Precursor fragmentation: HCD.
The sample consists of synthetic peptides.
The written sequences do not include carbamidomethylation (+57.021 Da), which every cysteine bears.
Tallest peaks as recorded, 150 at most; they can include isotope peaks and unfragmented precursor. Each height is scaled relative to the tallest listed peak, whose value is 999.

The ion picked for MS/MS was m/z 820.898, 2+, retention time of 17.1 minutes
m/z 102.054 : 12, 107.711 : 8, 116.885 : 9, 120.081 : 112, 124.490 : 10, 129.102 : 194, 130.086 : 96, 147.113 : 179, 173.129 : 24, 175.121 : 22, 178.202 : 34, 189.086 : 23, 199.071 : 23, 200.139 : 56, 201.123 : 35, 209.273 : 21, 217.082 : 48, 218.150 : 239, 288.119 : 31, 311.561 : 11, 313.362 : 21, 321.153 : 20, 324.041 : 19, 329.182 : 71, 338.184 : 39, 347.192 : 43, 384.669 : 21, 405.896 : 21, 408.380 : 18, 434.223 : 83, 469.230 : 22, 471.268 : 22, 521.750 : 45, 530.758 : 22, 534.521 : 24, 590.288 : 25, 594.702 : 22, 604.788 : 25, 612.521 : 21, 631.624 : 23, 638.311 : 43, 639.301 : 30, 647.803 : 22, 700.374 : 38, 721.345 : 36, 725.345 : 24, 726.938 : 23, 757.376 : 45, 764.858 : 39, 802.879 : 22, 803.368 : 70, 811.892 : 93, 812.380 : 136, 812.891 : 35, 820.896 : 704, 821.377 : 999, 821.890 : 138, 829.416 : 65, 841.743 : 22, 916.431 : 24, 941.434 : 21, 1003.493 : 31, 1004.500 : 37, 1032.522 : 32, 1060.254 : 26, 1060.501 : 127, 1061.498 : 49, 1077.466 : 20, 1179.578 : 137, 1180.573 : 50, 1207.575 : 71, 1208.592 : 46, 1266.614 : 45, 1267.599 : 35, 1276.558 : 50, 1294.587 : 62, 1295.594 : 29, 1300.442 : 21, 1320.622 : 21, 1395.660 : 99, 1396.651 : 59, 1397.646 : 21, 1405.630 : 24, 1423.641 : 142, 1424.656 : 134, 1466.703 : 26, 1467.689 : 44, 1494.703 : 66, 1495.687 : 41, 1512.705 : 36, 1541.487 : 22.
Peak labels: 102.054 [E immonium], 120.081 [F immonium], 129.102 [y1-H2O], 130.086 [y1-NH3], 147.113 [y1], 173.129 [a2], 189.086 [internal ES-CO], 199.071 [internal ES-H2O], 200.139 [y2-H2O], 201.123 [b2], 217.082 [internal ES], 218.150 [y2], 288.119 [internal SEA], 329.182 [y3-H2O], 347.192 [y3], 434.223 [y4], 471.268 [b5], 521.750 [b11-H2O++], 530.758 [b11++], 638.311 [y6], 639.301 [b13-NH3++], 647.803 [b13++], 700.374 [b7], 725.345 [y7], 811.892 [precursor-H2O++], 812.380 [y8], 820.896 [precursor++], 829.416 [b8], 941.434 [y9], 1003.493 [b10], 1004.500 [b10 iso1], 1060.501 [b11], 1061.498 [b11 iso1], 1179.578 [a12], 1180.573 [a12 iso1], 1207.575 [b12], 1266.614 [a13], 1294.587 [b13], 1295.594 [b13 iso1], 1405.630 [b14-H2O], 1423.641 [b14], 1424.656 [b14 iso1]
Sequences that fit:
1) LSGGRTQESSGFSEAK - very strong
Mods: none
Calculated mass: 1639.7802 Da
Measured neutral mass: 1639.781 Da